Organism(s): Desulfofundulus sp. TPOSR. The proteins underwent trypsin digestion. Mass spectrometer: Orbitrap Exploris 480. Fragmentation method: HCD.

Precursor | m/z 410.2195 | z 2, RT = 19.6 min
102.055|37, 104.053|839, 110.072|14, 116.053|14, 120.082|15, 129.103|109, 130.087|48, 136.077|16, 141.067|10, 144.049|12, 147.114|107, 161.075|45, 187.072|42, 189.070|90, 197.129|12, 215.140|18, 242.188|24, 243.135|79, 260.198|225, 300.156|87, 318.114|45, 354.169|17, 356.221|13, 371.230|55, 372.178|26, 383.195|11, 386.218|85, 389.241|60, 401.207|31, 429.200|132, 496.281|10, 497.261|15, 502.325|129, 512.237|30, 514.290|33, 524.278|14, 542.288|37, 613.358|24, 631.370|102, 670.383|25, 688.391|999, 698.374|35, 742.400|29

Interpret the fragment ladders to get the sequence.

The neutral mass is 818.424 Da for the 2+ precursor at m/z 410.2195.

Stepping through the y ions from the C-terminus, beginning from water plus a proton (19.018):
y1 147.114: +128.096 = K
y2 260.198: +113.084 = L/I
y3 389.241: +129.043 = E
y4 502.325: +113.084 = L/I
y5 631.370: +129.045 = E
y6 688.391: +57.021 = G
Taking the last y ion from MH+ leaves 131.04 = M

From a start of one proton (1.007), the b ions read from the N-terminal end:
b2 189.070: +188.063 = possibly G + M, or S + T
b3 318.114: +129.044 = E

For the matched peptide, MGELELK, the calculated mass is 818.421 Da. The steps do not tell L from I, so the letters chosen there are not shown by the ladders.

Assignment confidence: 99%
Explained peaks: 102.055 immonium E; 104.053 immonium M; 129.103 y1-H2O; 130.087 y1-NH3; 147.114 y1; 161.075 a2; 187.072 internal-GE; 189.070 b2; 215.140 internal-EL-CO; 242.188 y2-H2O; 243.135 internal-EL; 260.198 y2; 300.156 internal-GEL; 318.114 b3; 354.169 internal-ELE-H2O; 356.221 internal-LEL; 371.230 y3-H2O; 372.178 internal-ELE; 389.241 y3; 429.200 internal-GELE; 502.325 y4; 613.358 y5-H2O; 631.370 y5; 670.383 y6-H2O; 688.391 y6